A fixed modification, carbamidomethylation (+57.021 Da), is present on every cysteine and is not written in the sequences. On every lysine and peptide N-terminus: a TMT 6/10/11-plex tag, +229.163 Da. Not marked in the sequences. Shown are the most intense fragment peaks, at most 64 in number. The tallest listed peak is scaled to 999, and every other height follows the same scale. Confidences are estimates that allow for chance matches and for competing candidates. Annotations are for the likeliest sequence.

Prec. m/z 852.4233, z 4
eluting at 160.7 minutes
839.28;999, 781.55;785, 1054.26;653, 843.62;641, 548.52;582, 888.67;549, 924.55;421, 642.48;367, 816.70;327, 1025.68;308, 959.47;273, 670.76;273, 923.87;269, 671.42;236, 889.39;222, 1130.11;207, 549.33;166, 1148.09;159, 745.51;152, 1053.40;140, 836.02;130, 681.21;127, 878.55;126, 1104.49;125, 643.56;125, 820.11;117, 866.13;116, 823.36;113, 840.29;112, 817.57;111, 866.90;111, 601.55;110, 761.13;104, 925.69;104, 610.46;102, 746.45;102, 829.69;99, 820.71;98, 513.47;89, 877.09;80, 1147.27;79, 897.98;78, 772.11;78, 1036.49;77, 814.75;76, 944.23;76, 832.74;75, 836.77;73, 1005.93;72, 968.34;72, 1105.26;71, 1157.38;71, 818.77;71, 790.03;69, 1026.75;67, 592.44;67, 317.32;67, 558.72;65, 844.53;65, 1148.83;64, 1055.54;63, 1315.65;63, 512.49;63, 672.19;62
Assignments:
m/z 317.32: b1
m/z 610.46: b4
m/z 681.21: b5
m/z 745.51: b13²⁺
m/z 772.11: b14-H2O²⁺
m/z 816.70: b15²⁺
m/z 839.28: y13²⁺ or y14-H3PO4²⁺
m/z 843.62: y6-H3PO4
m/z 866.13: b16²⁺ or y23³⁺
m/z 888.67: y14²⁺
m/z 923.87: y15²⁺
m/z 959.47: y16²⁺
m/z 1053.40: y18²⁺
m/z 1104.49: y19²⁺
Top hit: SPPVAMETASTGMAAVPDALDHSPSST[Phospho]LK - 50% / SPPVAMETASTGMAAVPDALDHSPSS[Phospho]TLK - 25% / SPPVAMETASTGMAAVPDALDHSPS[Phospho]STLK - 20%
Protein: Reticulon-1 (Rtn1, Q8K0T0) | Protein positions: 70-98 | Precursor neutral mass: 3405.664 Da

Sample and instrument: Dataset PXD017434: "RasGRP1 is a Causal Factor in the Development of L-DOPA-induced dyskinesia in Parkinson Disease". Sample source (organism): Mus musculus. Experimental condition: material: striatum; treatment: L-DOPA; extract: phosphopeptide enrichment (Fe-NTA). The protease used was trypsin. Data were collected with CID fragmentation on Orbitrap Fusion. Expect fragment mass errors of up to 0.5 m/z.